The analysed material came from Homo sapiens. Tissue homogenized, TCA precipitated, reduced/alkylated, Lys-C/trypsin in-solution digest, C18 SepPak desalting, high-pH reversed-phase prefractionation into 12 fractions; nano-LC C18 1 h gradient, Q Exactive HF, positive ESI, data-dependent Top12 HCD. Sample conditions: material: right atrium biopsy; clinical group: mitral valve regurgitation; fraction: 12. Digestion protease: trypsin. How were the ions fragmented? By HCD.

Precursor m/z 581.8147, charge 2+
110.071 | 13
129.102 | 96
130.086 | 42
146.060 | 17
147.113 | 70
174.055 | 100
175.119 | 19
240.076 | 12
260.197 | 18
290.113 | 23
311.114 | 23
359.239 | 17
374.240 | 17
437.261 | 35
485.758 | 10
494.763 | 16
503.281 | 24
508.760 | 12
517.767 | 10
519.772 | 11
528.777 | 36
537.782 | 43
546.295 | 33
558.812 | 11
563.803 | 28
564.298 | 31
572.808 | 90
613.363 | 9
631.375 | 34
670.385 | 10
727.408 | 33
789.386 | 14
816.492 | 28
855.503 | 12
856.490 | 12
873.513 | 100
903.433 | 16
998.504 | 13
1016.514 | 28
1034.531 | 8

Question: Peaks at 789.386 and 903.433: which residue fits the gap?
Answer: Observed difference: 114.047. Matching residue: asparagine (N). Residue mass: 114.043.

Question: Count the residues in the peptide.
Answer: The peptide is 10 residues long.

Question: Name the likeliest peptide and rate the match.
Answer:
#1 AW[Dioxidation]GGKKENLK | 90%

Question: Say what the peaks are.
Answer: {"129.102": "y(1)-H2O", "130.086": "y(1)-NH3", "147.113": "y(1)", "260.197": "y(2)", "290.113": "b(2)", "374.240": "y(3)", "437.261": "y(8)++", "503.281": "y(4)", "508.760": "b(9)++", "537.782": "y(9)-NH3++", "546.295": "y(9)++", "572.808": "p-H2O++", "613.363": "y(5)-H2O", "631.375": "y(5)", "789.386": "b(7)", "816.492": "y(7)", "855.503": "y(8)-H2O", "856.490": "y(8)-NH3", "873.513": "y(8)", "903.433": "b(8)", "998.504": "b(9)-H2O", "1016.514": "b(9)"}

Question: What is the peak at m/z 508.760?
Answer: The signal at m/z 508.760 corresponds to b(9)++, namely the first 9 residues (AWGGKKENL), charge 2+.

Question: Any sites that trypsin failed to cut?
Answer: 2, after K5 and K6.

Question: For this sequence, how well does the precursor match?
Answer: +0.5 ppm, based on a calculated m/z of 581.8144.